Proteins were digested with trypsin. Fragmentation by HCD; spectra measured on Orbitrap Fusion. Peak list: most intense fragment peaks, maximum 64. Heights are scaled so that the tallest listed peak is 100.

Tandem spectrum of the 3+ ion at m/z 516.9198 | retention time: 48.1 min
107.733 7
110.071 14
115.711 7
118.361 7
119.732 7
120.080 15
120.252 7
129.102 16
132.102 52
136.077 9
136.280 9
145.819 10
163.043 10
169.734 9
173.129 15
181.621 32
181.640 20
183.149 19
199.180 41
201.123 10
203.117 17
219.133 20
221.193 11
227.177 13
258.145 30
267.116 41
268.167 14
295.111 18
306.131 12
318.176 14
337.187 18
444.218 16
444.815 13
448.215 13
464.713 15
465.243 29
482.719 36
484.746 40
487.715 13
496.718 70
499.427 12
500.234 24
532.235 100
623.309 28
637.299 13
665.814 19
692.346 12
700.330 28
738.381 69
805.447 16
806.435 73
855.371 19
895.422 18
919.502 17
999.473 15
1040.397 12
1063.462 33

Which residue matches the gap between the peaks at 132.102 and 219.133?
With a residue mass of 87.032, serine (S) matches the gap of 87.031.

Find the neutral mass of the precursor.
Evaluating 3 × (m/z − 1.00728) gives 1547.738 Da.

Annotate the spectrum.
532.24 -> b9(2+), 496.72 -> b8(2+), 132.10 -> y1, 1063.46 -> b9, 258.15 -> y3-H2O, 700.33 -> b13-H2O(2+), 219.13 -> y2, 665.81 -> b12(2+), 855.37 -> b7, 444.22 -> b4, 268.17 -> PLG internal, 110.07 -> H immonium, 637.30 -> b11(2+), 487.72 -> b8-H2O(2+), 201.12 -> y2-H2O, 136.08 -> Y immonium

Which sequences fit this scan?
1. RSAEYM(ox)THAPLGSL (confidence 99%)

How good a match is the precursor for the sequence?
The theoretical value, m/z 516.9207, yields a relative error of -1.7 ppm.